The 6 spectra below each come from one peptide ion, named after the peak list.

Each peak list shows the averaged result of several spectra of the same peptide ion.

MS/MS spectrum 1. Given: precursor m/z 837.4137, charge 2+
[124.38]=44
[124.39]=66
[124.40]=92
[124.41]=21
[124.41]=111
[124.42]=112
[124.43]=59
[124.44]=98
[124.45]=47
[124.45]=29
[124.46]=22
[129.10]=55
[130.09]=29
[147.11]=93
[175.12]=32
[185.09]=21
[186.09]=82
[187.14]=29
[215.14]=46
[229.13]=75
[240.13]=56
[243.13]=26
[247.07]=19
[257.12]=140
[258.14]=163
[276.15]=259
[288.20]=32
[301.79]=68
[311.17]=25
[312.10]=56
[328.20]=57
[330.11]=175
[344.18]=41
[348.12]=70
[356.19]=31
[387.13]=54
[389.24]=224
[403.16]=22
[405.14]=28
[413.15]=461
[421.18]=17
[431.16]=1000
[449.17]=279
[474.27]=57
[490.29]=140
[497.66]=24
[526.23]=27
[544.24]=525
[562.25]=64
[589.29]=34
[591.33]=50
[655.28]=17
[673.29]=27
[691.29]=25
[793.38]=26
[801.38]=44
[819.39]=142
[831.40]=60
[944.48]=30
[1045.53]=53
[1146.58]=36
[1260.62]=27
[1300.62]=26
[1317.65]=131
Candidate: AGGAVGNTTV[Oxidation]NQNGELR
Reliability: high
Elemental formula: C66H112N24O27 | Explained intensity: 9% | Bond coverage: 6 of 16
Explained peaks:
[124.38]=44 = ?
[124.39]=66 = ?
[124.40]=92 = ?
[124.41]=21 = ?
[124.41]=111 = ?
[124.42]=112 = ?
[124.43]=59 = ?
[124.44]=98 = ?
[124.45]=47 = ?
[124.45]=29 = ?
[124.46]=22 = ?
[129.10]=55 = ?
[130.09]=29 = ?
[147.11]=93 = ?
[175.12]=32 = y1
[185.09]=21 = ?
[186.09]=82 = b3
[187.14]=29 = ?
[215.14]=46 = ?
[229.13]=75 = a4
[240.13]=56 = ?
[243.13]=26 = ?
[247.07]=19 = ?
[257.12]=140 = b4
[258.14]=163 = ?
[276.15]=259 = ?
[288.20]=32 = y2
[301.79]=68 = ?
[311.17]=25 = ?
[312.10]=56 = ?
[328.20]=57 = a5
[330.11]=175 = ?
[344.18]=41 = ?
[348.12]=70 = ?
[356.19]=31 = b5
[387.13]=54 = ?
[389.24]=224 = ?
[403.16]=22 = ?
[405.14]=28 = ?
[413.15]=461 = ?
[421.18]=17 = ?
[431.16]=1000 = ?
[449.17]=279 = ?
[474.27]=57 = y4
[490.29]=140 = ?
[497.66]=24 = ?
[526.23]=27 = ?
[544.24]=525 = ?
[562.25]=64 = ?
[589.29]=34 = ?
[591.33]=50 = ?
[655.28]=17 = ?
[673.29]=27 = ?
[691.29]=25 = ?
[793.38]=26 = y16-NH3 2+
[801.38]=44 = ?
[819.39]=142 = ?
[831.40]=60 = ?
[944.48]=30 = ?
[1045.53]=53 = ?
[1146.58]=36 = ?
[1260.62]=27 = ?
[1300.62]=26 = y12-H2O
[1317.65]=131 = ?

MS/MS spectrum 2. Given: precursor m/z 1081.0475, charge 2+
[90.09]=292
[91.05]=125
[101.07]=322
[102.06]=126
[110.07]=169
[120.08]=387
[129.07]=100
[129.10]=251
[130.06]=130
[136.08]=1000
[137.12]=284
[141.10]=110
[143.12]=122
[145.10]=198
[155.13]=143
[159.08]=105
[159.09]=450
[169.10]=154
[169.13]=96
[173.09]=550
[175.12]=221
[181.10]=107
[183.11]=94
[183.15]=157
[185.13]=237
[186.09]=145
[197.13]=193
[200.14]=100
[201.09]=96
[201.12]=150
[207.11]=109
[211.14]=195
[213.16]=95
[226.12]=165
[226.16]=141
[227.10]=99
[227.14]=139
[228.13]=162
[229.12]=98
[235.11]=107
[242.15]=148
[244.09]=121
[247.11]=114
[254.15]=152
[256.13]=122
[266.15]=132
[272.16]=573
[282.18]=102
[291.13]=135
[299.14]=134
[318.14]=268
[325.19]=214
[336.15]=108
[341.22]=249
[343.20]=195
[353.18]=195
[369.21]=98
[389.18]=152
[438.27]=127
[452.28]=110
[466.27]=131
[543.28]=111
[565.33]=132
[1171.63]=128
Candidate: TAVAYPPASLVNTFGEWMAK[Label:13C(6)15N(2)]
Reliability: high
Elemental formula: C94[13C]6H149N21[15N]2O28S | Explained intensity: 46% | Bond coverage: 6 of 19 | Taxon: Escherichia coli
Explained peaks:
[90.09]=292 = ?
[91.05]=125 = ?
[101.07]=322 = ?
[102.06]=126 = Imm-E
[110.07]=169 = ?
[120.08]=387 = Imm-F
[129.07]=100 = ?
[129.10]=251 = ?
[130.06]=130 = ?
[136.08]=1000 = Imm-Y
[137.12]=284 = y1-H2O
[141.10]=110 = ?
[143.12]=122 = ?
[145.10]=198 = a2
[155.13]=143 = y1
[159.08]=105 = ?
[159.09]=450 = Imm-W
[169.10]=154 = ?
[169.13]=96 = ?
[173.09]=550 = b2
[175.12]=221 = ?
[181.10]=107 = ?
[183.11]=94 = ?
[183.15]=157 = ?
[185.13]=237 = ?
[186.09]=145 = ?
[197.13]=193 = ?
[200.14]=100 = ?
[201.09]=96 = ?
[201.12]=150 = ?
[207.11]=109 = ?
[211.14]=195 = ?
[213.16]=95 = ?
[226.12]=165 = ?
[226.16]=141 = y2
[227.10]=99 = ?
[227.14]=139 = ?
[228.13]=162 = ?
[229.12]=98 = ?
[235.11]=107 = ?
[242.15]=148 = int(AVA)
[244.09]=121 = ?
[247.11]=114 = ?
[254.15]=152 = b3-H2O
[256.13]=122 = int(PAS)
[266.15]=132 = int(PPA)
[272.16]=573 = b3
[282.18]=102 = ?
[291.13]=135 = ?
[299.14]=134 = ?
[318.14]=268 = ?
[325.19]=214 = b4-H2O
[336.15]=108 = ?
[341.22]=249 = ?
[343.20]=195 = b4
[353.18]=195 = int(PPAS)
[369.21]=98 = int(PASL)
[389.18]=152 = ?
[438.27]=127 = ?
[452.28]=110 = ?
[466.27]=131 = int(PPASL)
[543.28]=111 = y4
[565.33]=132 = int(PPASLV)
[1171.63]=128 = ?

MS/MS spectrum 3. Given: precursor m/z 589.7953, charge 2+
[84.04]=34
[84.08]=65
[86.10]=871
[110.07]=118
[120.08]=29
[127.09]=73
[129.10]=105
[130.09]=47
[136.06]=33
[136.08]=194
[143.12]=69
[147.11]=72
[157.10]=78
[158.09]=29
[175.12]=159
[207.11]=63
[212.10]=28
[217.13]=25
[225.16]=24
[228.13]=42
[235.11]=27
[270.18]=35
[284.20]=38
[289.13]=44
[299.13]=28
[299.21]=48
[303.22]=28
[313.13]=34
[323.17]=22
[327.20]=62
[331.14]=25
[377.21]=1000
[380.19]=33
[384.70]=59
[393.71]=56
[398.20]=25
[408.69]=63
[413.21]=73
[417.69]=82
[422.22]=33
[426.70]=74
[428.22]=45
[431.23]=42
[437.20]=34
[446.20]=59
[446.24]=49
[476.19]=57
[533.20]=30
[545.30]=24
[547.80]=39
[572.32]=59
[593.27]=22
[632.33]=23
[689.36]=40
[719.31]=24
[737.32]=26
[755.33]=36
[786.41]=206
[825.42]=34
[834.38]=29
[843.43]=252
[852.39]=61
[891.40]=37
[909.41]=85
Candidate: VGIGPGSVC[Dioxidation]TTR
Reliability: very high
Elemental formula: C47H83N15O18S | Explained intensity: 57% | Bond coverage: 6 of 11 | Taxon: Escherichia coli
Explained peaks:
[84.04]=34 = ?
[84.08]=65 = ?
[86.10]=871 = Imm-L/I
[110.07]=118 = ?
[120.08]=29 = ?
[127.09]=73 = ?
[129.10]=105 = a2
[130.09]=47 = ?
[136.06]=33 = ?
[136.08]=194 = ?
[143.12]=69 = ?
[147.11]=72 = ?
[157.10]=78 = b2
[158.09]=29 = y1-NH3
[175.12]=159 = y1
[207.11]=63 = ?
[212.10]=28 = int(GPG)
[217.13]=25 = ?
[225.16]=24 = ?
[228.13]=42 = int(GIG)
[235.11]=27 = ?
[270.18]=35 = b3
[284.20]=38 = ?
[289.13]=44 = ?
[299.13]=28 = int(GPGS)
[299.21]=48 = a4
[303.22]=28 = ?
[313.13]=34 = ?
[323.17]=22 = ?
[327.20]=62 = b4
[331.14]=25 = ?
[377.21]=1000 = y3
[380.19]=33 = ?
[384.70]=59 = ?
[393.71]=56 = ?
[398.20]=25 = ?
[408.69]=63 = ?
[413.21]=73 = ?
[417.69]=82 = y8-H2O 2+
[422.22]=33 = ?
[426.70]=74 = y8 2+
[428.22]=45 = ?
[431.23]=42 = ?
[437.20]=34 = ?
[446.20]=59 = y9-H2O 2+
[446.24]=49 = ?
[476.19]=57 = int(PGSVC[Dioxidation])
[533.20]=30 = ?
[545.30]=24 = ?
[547.80]=39 = ?
[572.32]=59 = ?
[593.27]=22 = y5-H2O
[632.33]=23 = ?
[689.36]=40 = ?
[719.31]=24 = ?
[737.32]=26 = y7-H2O
[755.33]=36 = y7
[786.41]=206 = ?
[825.42]=34 = ?
[834.38]=29 = y8-H2O
[843.43]=252 = ?
[852.39]=61 = y8
[891.40]=37 = y9-H2O
[909.41]=85 = y9

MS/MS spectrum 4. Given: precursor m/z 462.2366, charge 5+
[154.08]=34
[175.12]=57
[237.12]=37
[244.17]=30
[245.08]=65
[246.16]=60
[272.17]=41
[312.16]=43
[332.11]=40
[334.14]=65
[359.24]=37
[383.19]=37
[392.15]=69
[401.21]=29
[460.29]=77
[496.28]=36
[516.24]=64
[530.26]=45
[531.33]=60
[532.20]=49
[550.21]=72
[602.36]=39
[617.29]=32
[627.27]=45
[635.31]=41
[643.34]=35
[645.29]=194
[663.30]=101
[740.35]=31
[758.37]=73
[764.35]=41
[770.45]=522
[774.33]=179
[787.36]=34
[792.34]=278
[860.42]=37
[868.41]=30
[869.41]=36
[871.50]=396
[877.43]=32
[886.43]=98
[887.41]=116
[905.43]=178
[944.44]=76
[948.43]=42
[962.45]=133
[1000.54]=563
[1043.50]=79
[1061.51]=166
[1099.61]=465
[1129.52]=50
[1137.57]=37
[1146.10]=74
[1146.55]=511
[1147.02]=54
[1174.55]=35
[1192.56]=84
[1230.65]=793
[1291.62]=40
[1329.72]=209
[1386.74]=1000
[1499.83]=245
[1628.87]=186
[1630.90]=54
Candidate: AFDESIEIGVM[Oxidation]VETPAAATIAR
Reliability: very high
Elemental formula: C100H163N25O35S | Explained intensity: 50% | Bond coverage: 17 of 21 | Taxon: Escherichia coli
Explained peaks:
[154.08]=34 = ?
[175.12]=57 = y1
[237.12]=37 = ?
[244.17]=30 = ?
[245.08]=65 = int(DE)
[246.16]=60 = y2
[272.17]=41 = ?
[312.16]=43 = ?
[332.11]=40 = int(DES)
[334.14]=65 = b3
[359.24]=37 = y3
[383.19]=37 = ?
[392.15]=69 = int(FDE)
[401.21]=29 = ?
[460.29]=77 = y4
[496.28]=36 = ?
[516.24]=64 = ?
[530.26]=45 = ?
[531.33]=60 = y5
[532.20]=49 = b5-H2O
[550.21]=72 = b5
[602.36]=39 = y6
[617.29]=32 = ?
[627.27]=45 = ?
[635.31]=41 = a6
[643.34]=35 = ?
[645.29]=194 = b6-H2O
[663.30]=101 = b6
[740.35]=31 = ?
[758.37]=73 = ?
[764.35]=41 = a7
[770.45]=522 = y8
[774.33]=179 = b7-H2O
[787.36]=34 = ?
[792.34]=278 = b7
[860.42]=37 = ?
[868.41]=30 = ?
[869.41]=36 = ?
[871.50]=396 = y9
[877.43]=32 = a8
[886.43]=98 = ?
[887.41]=116 = b8-H2O
[905.43]=178 = b8
[944.44]=76 = b9-H2O
[948.43]=42 = ?
[962.45]=133 = b9
[1000.54]=563 = y10
[1043.50]=79 = b10-H2O
[1061.51]=166 = b10
[1099.61]=465 = y11
[1129.52]=50 = ?
[1137.57]=37 = ?
[1146.10]=74 = ?
[1146.55]=511 = ?
[1147.02]=54 = ?
[1174.55]=35 = ?
[1192.56]=84 = ?
[1230.65]=793 = ?
[1291.62]=40 = ?
[1329.72]=209 = ?
[1386.74]=1000 = ?
[1499.83]=245 = ?
[1628.87]=186 = ?
[1630.90]=54 = ?

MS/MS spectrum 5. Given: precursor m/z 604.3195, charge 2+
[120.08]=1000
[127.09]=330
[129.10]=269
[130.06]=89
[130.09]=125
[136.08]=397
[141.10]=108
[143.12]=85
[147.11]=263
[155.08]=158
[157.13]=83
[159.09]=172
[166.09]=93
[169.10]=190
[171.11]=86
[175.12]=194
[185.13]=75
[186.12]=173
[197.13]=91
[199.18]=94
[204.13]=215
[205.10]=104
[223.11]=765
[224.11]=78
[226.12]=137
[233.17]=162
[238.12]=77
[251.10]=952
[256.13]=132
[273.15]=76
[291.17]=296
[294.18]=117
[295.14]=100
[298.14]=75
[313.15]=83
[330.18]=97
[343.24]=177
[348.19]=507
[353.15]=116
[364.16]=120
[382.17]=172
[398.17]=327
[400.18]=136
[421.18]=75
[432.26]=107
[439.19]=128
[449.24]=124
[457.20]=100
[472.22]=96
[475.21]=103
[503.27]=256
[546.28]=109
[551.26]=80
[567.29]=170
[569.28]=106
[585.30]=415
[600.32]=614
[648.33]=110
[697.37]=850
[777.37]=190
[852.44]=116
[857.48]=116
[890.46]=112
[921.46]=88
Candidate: FGLIETDGVTR
Reliability: high
Elemental formula: C53H86N14O18 | Explained intensity: 14% | Bond coverage: 6 of 10
Explained peaks:
[120.08]=1000 = Imm-F
[127.09]=330 = ?
[129.10]=269 = ?
[130.06]=89 = ?
[130.09]=125 = ?
[136.08]=397 = ?
[141.10]=108 = ?
[143.12]=85 = ?
[147.11]=263 = ?
[155.08]=158 = ?
[157.13]=83 = ?
[159.09]=172 = ?
[166.09]=93 = ?
[169.10]=190 = ?
[171.11]=86 = ?
[175.12]=194 = y1
[185.13]=75 = ?
[186.12]=173 = ?
[197.13]=91 = ?
[199.18]=94 = ?
[204.13]=215 = ?
[205.10]=104 = b2
[223.11]=765 = ?
[224.11]=78 = ?
[226.12]=137 = ?
[233.17]=162 = ?
[238.12]=77 = ?
[251.10]=952 = ?
[256.13]=132 = ?
[273.15]=76 = ?
[291.17]=296 = ?
[294.18]=117 = ?
[295.14]=100 = ?
[298.14]=75 = ?
[313.15]=83 = ?
[330.18]=97 = ?
[343.24]=177 = ?
[348.19]=507 = ?
[353.15]=116 = ?
[364.16]=120 = ?
[382.17]=172 = ?
[398.17]=327 = ?
[400.18]=136 = ?
[421.18]=75 = ?
[432.26]=107 = y4
[439.19]=128 = ?
[449.24]=124 = ?
[457.20]=100 = ?
[472.22]=96 = ?
[475.21]=103 = ?
[503.27]=256 = ?
[546.28]=109 = ?
[551.26]=80 = ?
[567.29]=170 = ?
[569.28]=106 = ?
[585.30]=415 = ?
[600.32]=614 = ?
[648.33]=110 = y6
[697.37]=850 = ?
[777.37]=190 = y7
[852.44]=116 = ?
[857.48]=116 = ?
[890.46]=112 = y8
[921.46]=88 = ?

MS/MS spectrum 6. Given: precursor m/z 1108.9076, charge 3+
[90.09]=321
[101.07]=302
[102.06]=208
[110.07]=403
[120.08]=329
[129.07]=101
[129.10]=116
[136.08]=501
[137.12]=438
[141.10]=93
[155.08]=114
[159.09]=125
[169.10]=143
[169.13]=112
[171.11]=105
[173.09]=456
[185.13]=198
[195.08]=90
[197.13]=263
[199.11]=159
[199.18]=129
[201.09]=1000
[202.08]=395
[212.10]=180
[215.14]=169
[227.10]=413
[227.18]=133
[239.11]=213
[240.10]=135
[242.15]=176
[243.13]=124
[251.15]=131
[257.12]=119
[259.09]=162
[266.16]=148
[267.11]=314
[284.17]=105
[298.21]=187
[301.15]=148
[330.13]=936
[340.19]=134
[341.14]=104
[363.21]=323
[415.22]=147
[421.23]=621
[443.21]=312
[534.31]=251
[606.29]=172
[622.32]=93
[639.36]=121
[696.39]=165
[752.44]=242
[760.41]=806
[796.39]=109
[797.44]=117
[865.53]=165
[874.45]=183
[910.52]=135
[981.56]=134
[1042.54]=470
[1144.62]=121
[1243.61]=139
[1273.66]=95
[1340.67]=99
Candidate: AEEIVASNPEK[Label:13C(6)15N(2)]YLLLQQFSNPANPEIHEK[Label:13C(6)15N(2)]
Reliability: high
Elemental formula: C136[13C]12H230N34[15N]4O48 | Explained intensity: 80% | Bond coverage: 10 of 28 | Taxon: Escherichia coli
Explained peaks:
[90.09]=321 = ?
[101.07]=302 = Imm-Q
[102.06]=208 = Imm-E
[110.07]=403 = Imm-H
[120.08]=329 = Imm-F
[129.07]=101 = ?
[129.10]=116 = ?
[136.08]=501 = Imm-Y
[137.12]=438 = y1-H2O
[141.10]=93 = int(PA-CO)
[155.08]=114 = ?
[159.09]=125 = ?
[169.10]=143 = int(PA)
[169.13]=112 = ?
[171.11]=105 = int(VA)
[173.09]=456 = a2
[185.13]=198 = ?
[195.08]=90 = ?
[197.13]=263 = ?
[199.11]=159 = int(PE-CO)
[199.18]=129 = int(LL-CO)
[201.09]=1000 = b2
[202.08]=395 = int(SN)
[212.10]=180 = int(NP)
[215.14]=169 = int(EI-CO)
[227.10]=413 = int(PE)
[227.18]=133 = int(LL)
[239.11]=213 = int(HE-CO)
[240.10]=135 = ?
[242.15]=176 = int(LQ)
[243.13]=124 = int(EI)
[251.15]=131 = int(IH)
[257.12]=119 = int(QQ)
[259.09]=162 = int(EE)
[266.16]=148 = y2-H2O
[267.11]=314 = int(HE)
[284.17]=105 = y2
[298.21]=187 = ?
[301.15]=148 = ?
[330.13]=936 = b3
[340.19]=134 = int(PEI)
[341.14]=104 = int(NPE)
[363.21]=323 = int(PEK[Label:13C(6)15N(2)])
[415.22]=147 = a4
[421.23]=621 = y3
[443.21]=312 = b4
[534.31]=251 = y4
[606.29]=172 = int(PEIHE)
[622.32]=93 = int(PANPEI)
[639.36]=121 = int(PEK[Label:13C(6)15N(2)]YL)
[696.39]=165 = ?
[752.44]=242 = int(PEK[Label:13C(6)15N(2)]YLL)
[760.41]=806 = y6
[796.39]=109 = ?
[797.44]=117 = ?
[865.53]=165 = ?
[874.45]=183 = y7
[910.52]=135 = ?
[981.56]=134 = ?
[1042.54]=470 = y9
[1144.62]=121 = ?
[1243.61]=139 = y11
[1273.66]=95 = ?
[1340.67]=99 = ?

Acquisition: The sample comes from Escherichia coli. The method of fragmentation was HCD.